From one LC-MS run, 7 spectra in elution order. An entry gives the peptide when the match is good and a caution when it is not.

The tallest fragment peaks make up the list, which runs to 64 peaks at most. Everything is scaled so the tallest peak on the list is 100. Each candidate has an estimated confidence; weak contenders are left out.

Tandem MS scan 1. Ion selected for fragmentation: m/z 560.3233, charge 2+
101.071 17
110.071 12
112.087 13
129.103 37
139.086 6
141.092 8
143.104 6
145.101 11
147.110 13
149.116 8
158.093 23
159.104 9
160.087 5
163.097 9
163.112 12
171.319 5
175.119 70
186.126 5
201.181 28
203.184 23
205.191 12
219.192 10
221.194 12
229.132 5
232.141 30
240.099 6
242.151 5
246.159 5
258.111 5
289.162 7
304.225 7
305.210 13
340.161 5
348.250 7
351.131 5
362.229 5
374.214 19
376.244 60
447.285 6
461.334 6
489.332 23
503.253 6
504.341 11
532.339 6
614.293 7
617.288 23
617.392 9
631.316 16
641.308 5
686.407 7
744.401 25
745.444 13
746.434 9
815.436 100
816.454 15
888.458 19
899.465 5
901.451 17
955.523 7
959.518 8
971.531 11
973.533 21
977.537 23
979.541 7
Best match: (+304.21)-ALQEQAR
Posterior probability: 85%
Alternative assignments: none
Fragment matches:
175.119,y1
376.244,b1
744.401,y6
158.093,y1-NH3
489.332,b2
374.214,y3
101.071,imm Q
631.316,y5
112.087,imm R-NH3
305.210,tag ion
617.392,b3
746.434,b4
614.293,y5-NH3
348.250,a1
503.253,y4
461.334,a2
229.132,y2-NH3
246.159,y2

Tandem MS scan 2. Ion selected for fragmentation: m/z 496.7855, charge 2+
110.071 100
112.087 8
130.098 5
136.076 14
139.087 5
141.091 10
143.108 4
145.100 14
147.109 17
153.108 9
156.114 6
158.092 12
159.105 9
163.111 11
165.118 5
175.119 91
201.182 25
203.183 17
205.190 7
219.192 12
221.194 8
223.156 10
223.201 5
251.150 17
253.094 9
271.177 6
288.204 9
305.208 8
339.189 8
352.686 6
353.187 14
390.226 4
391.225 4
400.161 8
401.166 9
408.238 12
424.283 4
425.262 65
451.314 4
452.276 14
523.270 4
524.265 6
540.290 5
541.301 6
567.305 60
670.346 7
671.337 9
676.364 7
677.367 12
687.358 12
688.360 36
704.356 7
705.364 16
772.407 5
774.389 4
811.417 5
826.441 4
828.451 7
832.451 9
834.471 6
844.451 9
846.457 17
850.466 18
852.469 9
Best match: none found

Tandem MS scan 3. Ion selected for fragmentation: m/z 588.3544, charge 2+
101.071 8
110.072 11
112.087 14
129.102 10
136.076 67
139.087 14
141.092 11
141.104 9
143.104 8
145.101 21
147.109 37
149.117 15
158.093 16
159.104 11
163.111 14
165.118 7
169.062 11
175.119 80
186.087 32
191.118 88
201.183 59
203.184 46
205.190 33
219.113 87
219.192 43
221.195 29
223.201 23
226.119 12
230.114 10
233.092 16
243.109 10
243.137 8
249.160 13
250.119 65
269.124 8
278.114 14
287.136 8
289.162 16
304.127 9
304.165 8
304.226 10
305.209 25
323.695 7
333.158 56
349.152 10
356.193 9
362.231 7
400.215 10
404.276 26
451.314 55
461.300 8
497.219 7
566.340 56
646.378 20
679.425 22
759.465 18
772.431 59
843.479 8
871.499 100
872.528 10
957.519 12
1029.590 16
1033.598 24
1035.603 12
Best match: (+304.21)-VGQGLIER
Posterior probability: 80%
Alternative assignments: none
Fragment matches:
175.119,y1
772.431,y7
404.276,b1
646.378,b4
759.465,b5
158.093,y1-NH3
112.087,imm R-NH3
400.215,y3-NH3
287.136,y2-NH3
101.071,imm Q
304.165,y2
461.300,b2

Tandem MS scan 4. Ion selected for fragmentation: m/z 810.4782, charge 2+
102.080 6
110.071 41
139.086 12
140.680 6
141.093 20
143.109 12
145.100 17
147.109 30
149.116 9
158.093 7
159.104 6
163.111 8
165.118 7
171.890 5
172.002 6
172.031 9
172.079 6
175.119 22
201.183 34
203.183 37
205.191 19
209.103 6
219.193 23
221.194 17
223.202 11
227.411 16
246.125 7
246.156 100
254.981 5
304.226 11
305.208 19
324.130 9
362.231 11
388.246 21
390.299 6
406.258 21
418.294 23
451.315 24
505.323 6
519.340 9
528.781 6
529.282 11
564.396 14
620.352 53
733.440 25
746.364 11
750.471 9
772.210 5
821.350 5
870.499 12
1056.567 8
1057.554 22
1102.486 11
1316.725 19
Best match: (+304.21)-LSDLHADLK(+304.21)
Posterior probability: 90%
Alternative assignments: none
Fragment matches:
620.352,b3
110.071,imm H
733.440,b4
451.315,y1
418.294,b1
564.396,y2
870.499,b5
324.130,internal HAD
750.471,y4
1056.567,b7
528.781,b7^2+
390.299,a1
505.323,b2

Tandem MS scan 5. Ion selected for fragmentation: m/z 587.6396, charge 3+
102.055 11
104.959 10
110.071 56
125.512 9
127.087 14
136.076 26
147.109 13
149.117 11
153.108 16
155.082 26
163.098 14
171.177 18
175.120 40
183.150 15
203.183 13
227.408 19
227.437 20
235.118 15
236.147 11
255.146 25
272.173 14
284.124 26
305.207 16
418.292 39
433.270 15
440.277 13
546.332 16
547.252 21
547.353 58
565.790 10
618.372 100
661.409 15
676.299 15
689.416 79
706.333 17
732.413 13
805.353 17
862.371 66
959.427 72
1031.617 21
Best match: (+304.21)-LEAALPGEEGSMPR
Posterior probability: 99%
Alternative assignments: none
Fragment matches:
618.372,b3
689.416,b4
959.427,y9
862.371,y8
175.120,y1
418.292,b1
155.082,internal PG
284.124,internal PGE
255.146,y2-NH3
805.353,y7
676.299,y6
127.087,internal PG-CO
272.173,y2
102.055,imm E

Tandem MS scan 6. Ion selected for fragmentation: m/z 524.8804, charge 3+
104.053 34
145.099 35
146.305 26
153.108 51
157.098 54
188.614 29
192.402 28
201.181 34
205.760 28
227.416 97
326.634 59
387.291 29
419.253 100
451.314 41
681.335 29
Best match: unidentified

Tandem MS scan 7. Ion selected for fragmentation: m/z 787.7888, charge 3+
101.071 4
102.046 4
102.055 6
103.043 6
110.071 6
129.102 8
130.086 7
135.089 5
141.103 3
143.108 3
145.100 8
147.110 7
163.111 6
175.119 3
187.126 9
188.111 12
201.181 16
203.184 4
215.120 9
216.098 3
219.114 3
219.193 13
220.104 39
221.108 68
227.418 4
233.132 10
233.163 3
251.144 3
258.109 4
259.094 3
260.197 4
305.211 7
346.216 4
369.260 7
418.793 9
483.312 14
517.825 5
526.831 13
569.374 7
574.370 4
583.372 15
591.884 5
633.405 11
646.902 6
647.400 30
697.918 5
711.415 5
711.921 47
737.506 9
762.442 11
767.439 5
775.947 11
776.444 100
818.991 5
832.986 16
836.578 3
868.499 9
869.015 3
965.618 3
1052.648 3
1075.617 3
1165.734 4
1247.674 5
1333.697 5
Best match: none found

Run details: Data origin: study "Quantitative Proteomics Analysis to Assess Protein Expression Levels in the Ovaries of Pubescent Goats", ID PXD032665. The sample was prepared from Capra hircus. Proteolytic enzyme: trypsin. MS used: Q Exactive HF.